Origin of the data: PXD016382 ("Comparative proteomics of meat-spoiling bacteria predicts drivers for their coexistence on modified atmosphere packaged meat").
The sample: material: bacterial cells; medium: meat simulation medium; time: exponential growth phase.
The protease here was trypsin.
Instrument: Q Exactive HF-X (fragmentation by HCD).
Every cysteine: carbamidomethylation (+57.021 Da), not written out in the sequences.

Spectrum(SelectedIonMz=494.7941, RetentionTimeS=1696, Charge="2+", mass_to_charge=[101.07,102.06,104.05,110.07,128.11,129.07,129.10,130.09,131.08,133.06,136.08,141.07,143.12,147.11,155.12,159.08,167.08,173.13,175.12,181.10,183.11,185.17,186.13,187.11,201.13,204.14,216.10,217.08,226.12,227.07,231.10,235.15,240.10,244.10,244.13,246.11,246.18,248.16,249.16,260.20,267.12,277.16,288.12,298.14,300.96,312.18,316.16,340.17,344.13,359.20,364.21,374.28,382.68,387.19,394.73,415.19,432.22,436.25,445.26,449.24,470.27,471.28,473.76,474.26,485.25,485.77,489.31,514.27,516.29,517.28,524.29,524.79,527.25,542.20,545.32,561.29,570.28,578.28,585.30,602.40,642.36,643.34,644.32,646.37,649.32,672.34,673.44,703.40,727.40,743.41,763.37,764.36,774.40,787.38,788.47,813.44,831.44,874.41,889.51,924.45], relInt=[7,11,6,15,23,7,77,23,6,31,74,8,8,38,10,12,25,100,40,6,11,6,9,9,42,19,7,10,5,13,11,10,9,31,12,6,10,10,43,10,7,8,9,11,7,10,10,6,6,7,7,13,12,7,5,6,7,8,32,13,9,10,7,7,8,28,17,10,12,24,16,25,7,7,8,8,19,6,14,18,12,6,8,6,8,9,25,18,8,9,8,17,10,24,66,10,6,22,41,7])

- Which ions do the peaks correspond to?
  147.11 y1 +K, 246.18 y2 +V, 374.28 y3 +K, 489.31 y4 +D, 602.40 y5 +I, 673.44 y6 +A, 788.47 y7 +D, 394.73 y7 2+, 889.51 y8 +T, 445.26 y8 2+, 201.13 b2 +VT, 316.16 b3 +D, 387.19 b4 +A, 743.41 b7 +IDK, 129.10 y1-H2O, 130.09 y1-NH3, 183.11 b2-H2O, 298.14 b3-H2O, 173.13 a2, 359.20 a4, 288.12 int(TDA), 415.19 int(DAID)

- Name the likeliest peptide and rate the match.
  VTDAIDKVK (99%)

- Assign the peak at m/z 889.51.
  The m/z 889.51 peak is y8, meaning the last 8 residues (TDAIDKVK), charge 1+.

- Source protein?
  Energy-coupling factor ABC transporter ATP-binding protein (RAK27_12350, A0AAW9K4F4, Carnobacterium maltaromaticum), residues 121 to 129.

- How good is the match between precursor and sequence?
  The calculated m/z equals 494.7873; accordingly, the error equals +13.7 ppm.